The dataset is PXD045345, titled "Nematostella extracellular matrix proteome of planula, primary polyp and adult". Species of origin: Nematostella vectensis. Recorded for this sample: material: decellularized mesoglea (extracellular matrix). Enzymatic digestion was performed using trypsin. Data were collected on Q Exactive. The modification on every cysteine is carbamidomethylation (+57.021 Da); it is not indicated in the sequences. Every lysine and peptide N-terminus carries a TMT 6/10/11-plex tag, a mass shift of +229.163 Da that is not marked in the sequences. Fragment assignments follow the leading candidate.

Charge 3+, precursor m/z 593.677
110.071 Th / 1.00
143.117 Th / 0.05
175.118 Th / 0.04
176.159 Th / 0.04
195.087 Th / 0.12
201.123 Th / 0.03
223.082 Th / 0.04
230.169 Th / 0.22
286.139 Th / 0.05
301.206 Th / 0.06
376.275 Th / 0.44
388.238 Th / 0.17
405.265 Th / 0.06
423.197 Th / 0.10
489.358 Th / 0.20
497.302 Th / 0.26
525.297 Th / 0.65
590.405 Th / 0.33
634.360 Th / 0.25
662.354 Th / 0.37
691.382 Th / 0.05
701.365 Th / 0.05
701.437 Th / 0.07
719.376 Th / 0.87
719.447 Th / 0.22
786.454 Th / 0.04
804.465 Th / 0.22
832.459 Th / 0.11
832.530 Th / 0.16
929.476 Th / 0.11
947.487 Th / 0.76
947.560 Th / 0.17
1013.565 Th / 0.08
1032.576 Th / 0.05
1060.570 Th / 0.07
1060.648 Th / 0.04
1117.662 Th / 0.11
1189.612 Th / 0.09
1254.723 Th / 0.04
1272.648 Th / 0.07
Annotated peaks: 376.275 -> y1 +K; 489.358 -> y2 +I; 590.405 -> y3 +T; 719.447 -> y4 +E; 832.530 -> y5 +L; 947.560 -> y6 +D; 1060.648 -> y7 +I; 1117.662 -> y8 +G; 1254.723 -> y9 +H; 301.206 -> b1 +A; 388.238 -> b2 +S; 525.297 -> b3 +H; 662.354 -> b4 +H; 719.376 -> b5 +G; 832.459 -> b6 +I; 947.487 -> b7 +D; 1060.570 -> b8 +L; 1189.612 -> b9 +E; 701.437 -> y4-H2O; 701.365 -> b5-H2O; 929.476 -> b7-H2O; 1272.648 -> b10-H2O; 497.302 -> a3; 634.360 -> a4; 691.382 -> a5; 804.465 -> a6; 1032.576 -> a8; 195.087 -> int. HG; 286.139 -> int. GID; 423.197 -> int. HGID; 110.071 -> immonium H; 230.169 -> whole tag
Best candidate: ASHHGIDLETIK [very high, 99%]
Chemical formula: C73[13C]8H133N19[15N]2O23
Theoretical neutral mass: 1778.0092 Da
Backbone bonds with an ion: 11 of 11
Residues whose order the peaks leave open: none